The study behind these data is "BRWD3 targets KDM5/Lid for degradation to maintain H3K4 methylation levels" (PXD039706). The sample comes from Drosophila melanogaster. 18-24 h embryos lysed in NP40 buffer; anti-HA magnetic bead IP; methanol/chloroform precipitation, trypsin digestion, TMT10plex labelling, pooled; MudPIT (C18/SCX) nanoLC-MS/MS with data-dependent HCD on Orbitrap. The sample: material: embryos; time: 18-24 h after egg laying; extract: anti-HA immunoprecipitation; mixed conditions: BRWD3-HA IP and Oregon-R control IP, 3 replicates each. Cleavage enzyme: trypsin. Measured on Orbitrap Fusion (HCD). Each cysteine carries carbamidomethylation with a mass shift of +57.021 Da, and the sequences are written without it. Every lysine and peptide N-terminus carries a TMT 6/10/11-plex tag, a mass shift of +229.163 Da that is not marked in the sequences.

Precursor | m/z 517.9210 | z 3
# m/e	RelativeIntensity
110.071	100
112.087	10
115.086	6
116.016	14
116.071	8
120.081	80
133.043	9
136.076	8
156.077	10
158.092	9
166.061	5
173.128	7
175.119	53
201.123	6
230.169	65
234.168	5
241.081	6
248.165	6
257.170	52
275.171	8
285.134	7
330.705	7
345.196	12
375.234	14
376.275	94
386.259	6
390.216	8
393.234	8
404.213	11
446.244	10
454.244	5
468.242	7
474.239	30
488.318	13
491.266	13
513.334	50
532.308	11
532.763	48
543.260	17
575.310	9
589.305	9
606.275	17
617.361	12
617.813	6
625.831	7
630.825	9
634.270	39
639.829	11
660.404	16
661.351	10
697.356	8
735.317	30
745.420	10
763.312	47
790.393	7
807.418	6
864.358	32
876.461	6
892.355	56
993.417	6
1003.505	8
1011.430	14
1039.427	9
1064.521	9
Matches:
1) DECEEFHK (99%)
Modifications: only the fixed ones; Monoisotopic mass: 1550.7441 Da; Error: -1.9 ppm; Backbone bonds with an ion: 7 of 7; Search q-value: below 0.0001; Residues the ladder does not order: none
Matched peaks:
* 110.071 = immonium H
* 120.081 = immonium F
* 133.043 = immonium C(cam)
* 230.169 = intact tag
* 257.170 = y2++
* 285.134 = FH internal
* 330.705 = y3++
* 345.196 = b1
* 376.275 = y1
* 446.244 = a2
* 474.239 = b2
* 513.334 = y2
* 606.275 = a3
* 634.270 = b3
* 660.404 = y3
* 735.317 = a4
* 763.312 = b4
* 864.358 = a5
* 892.355 = b5
* 1011.430 = a6
* 1039.427 = b6